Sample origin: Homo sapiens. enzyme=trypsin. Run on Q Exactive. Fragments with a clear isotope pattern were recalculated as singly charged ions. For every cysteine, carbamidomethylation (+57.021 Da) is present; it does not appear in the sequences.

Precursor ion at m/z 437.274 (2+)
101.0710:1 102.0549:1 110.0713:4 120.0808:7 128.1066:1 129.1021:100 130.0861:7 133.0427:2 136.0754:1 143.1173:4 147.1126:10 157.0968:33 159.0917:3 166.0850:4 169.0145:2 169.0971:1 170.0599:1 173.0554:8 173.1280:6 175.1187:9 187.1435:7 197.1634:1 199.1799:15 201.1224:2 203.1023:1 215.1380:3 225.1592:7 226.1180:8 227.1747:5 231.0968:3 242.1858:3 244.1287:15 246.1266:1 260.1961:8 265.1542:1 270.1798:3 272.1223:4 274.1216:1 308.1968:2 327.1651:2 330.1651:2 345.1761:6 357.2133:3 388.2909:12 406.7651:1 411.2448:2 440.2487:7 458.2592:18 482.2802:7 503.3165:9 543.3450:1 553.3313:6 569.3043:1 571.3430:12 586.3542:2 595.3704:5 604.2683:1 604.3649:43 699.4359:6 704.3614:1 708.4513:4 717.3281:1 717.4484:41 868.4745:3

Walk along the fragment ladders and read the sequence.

Since the precursor at m/z 437.274 has charge 2+, its neutral mass is 872.533 Da.

y ladder, starting at 19.018 for water plus a proton, read from the C-terminus:
y1 147.1126: +128.0948 = K
y2 260.1961: +113.0835 = L/I
y3 388.2909: +128.0948 = K
y4 503.3165: +115.0256 = D
y5 604.3649: +101.0484 = T
y6 717.4484: +113.0835 = L/I
How far from the last y ion to MH+? 156.09 = possibly R, or G + V (order not shown)

With a proton (1.007) as the starting point, the b ladder from the N-terminus reads:
b(n) 157.0968: +156.0895 = possibly R, or G + V (order not shown)
b(n) 270.1798: +113.0830 = L/I

That gives (156.0895 Da)LTDKLK; these steps do not settle the rest. I and L are not distinguished.

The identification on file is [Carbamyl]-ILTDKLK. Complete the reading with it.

Gap 156.0895 -> [Carbamyl]-I (156.090)
The whole peptide comes to 872.533 Da, against 872.533 measured.

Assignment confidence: 0.85
Annotated peaks: 129.1021 [a1], 130.0861 [y1-NH3], 147.1126 [y1], 157.0968 [b1], 187.1435 [int. LT-CO], 215.1380 [int. LT], 242.1858 [a2], 244.1287 [int. DK], 260.1961 [y2], 270.1798 [b2], 327.1651 [int. TDK-H2O], 330.1651 [int. LTD], 345.1761 [int. TDK], 357.2133 [int. DKL], 388.2909 [y3], 458.2592 [int. LTDK], 503.3165 [y4], 586.3542 [y5-H2O], 604.3649 [y5], 699.4359 [y6-H2O], 717.4484 [y6]